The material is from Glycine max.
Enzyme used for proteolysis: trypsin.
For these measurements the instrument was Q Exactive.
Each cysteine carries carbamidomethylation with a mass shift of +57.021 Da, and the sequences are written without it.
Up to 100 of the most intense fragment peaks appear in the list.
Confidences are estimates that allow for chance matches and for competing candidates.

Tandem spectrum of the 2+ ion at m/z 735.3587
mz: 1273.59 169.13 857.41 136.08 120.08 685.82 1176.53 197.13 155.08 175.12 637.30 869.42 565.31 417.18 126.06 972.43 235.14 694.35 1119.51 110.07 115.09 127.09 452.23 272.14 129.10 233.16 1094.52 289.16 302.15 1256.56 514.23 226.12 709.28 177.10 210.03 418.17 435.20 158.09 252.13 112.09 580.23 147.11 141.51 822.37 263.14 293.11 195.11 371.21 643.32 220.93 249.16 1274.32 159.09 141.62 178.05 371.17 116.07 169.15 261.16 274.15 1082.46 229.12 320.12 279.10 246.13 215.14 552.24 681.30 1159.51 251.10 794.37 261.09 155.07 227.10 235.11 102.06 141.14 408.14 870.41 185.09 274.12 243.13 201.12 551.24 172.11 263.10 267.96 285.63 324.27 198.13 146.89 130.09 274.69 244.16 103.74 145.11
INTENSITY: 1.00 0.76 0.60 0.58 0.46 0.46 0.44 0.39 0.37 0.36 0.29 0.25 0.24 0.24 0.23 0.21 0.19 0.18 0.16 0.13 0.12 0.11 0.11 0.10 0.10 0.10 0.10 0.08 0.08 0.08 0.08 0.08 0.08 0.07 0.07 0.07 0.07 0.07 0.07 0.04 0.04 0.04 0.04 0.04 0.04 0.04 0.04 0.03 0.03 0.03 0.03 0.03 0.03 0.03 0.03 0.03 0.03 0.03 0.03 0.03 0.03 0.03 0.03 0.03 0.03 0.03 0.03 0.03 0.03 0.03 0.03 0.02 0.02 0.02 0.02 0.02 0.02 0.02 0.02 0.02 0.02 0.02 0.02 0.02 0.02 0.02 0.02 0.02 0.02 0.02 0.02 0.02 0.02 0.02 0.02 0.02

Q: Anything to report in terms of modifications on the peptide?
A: No, none.

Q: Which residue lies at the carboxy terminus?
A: Arginine, written R.

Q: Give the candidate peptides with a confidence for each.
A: VPPGFDYELYNR, near certain, 99%

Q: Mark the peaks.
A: 102.06 (immonium E) | 112.09 (immonium R-NH3) | 120.08 (immonium F) | 127.09 (internal-PG-CO) | 136.08 (immonium Y) | 155.08 (internal-PG) | 158.09 (y1-NH3) | 169.13 (a2) | 175.12 (y1) | 195.11 (internal-PP) | 197.13 (b2) | 215.14 (internal-EL-CO) | 235.11 (internal-FD-CO) | 243.13 (internal-EL) | 251.10 (internal-DY-CO) | 252.13 (internal-PPG) | 263.10 (internal-FD) | 272.14 (y2-NH3) | 279.10 (internal-DY) | 289.16 (y2) | 293.11 (internal-YE) | 302.15 (internal-PGF) | 320.12 (internal-GFD) | 408.14 (internal-DYE) | 417.18 (internal-PGFD) | 435.20 (y3-NH3) | 452.23 (y3) | 514.23 (internal-PPGFD) | 565.31 (y4) | 637.30 (y10++) | 685.82 (y11++) | 694.35 (y5) | 709.28 (internal-PGFDYE) | 857.41 (y6) | 972.43 (y7) | 1119.51 (y8) | 1159.51 (y9-NH3) | 1176.53 (y9) | 1256.56 (y10-NH3) | 1273.59 (y10)

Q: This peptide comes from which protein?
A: UDP-arabinopyranose mutase (LOC100803287, C6TAB7), residues 55 to 66 (not unique: other genes encoding it, 1).

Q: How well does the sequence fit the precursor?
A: The error is +2.8 ppm relative to the theoretical m/z of 735.3566.

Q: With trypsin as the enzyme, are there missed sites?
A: No missed sites.

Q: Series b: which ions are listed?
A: b2.